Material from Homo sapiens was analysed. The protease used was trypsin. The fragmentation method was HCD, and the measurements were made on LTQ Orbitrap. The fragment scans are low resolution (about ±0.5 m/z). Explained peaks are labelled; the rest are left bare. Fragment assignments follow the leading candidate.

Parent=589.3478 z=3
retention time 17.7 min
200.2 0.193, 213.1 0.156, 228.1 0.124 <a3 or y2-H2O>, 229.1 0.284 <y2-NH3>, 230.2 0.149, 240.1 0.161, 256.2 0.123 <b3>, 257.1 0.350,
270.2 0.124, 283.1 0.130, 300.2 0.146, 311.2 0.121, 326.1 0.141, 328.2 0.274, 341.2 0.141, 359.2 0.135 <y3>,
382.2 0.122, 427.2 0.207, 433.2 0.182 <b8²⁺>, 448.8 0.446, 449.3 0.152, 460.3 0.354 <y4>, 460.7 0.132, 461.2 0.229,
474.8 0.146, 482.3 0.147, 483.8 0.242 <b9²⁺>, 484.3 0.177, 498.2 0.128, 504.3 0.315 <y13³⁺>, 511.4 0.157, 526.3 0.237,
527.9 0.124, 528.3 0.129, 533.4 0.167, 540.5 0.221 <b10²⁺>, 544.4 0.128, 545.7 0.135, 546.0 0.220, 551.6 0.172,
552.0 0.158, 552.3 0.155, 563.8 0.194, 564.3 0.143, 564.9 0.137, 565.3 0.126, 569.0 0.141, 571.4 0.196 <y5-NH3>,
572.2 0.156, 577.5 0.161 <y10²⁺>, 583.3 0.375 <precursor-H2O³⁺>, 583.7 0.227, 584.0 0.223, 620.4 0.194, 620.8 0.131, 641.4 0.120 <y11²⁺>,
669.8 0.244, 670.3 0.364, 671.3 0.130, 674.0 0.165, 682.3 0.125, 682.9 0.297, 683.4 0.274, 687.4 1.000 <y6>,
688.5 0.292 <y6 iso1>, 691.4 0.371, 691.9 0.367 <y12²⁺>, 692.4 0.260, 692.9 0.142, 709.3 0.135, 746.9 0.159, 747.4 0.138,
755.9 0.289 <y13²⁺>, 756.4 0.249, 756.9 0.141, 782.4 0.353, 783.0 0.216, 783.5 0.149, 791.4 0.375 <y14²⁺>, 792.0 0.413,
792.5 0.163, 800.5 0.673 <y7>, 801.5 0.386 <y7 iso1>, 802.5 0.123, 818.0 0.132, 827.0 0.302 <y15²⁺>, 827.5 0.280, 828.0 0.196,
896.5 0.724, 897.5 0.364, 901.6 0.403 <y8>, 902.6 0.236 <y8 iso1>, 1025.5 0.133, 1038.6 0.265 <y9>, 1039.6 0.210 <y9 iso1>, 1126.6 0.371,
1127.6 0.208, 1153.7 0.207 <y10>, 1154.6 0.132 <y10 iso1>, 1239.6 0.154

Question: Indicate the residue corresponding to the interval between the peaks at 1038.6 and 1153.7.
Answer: The residue mass of aspartate (D) is 115.0, which matches the gap of 115.1.

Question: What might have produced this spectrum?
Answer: IAAKTKDHTLVQTIAR
Match probability: 0.99

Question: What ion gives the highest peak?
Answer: What appears at m/z 687.4 is y6, namely the last 6 residues (VQTIAR), charge 1+.

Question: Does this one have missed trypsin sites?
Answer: Yes: after K4 and K6 (2 in all).

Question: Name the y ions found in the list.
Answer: y3, y4, y6, y7, y8, y9, y10, y11, y12, y13, y14 and y15.

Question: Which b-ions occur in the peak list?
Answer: b3, b8, b9 and b10.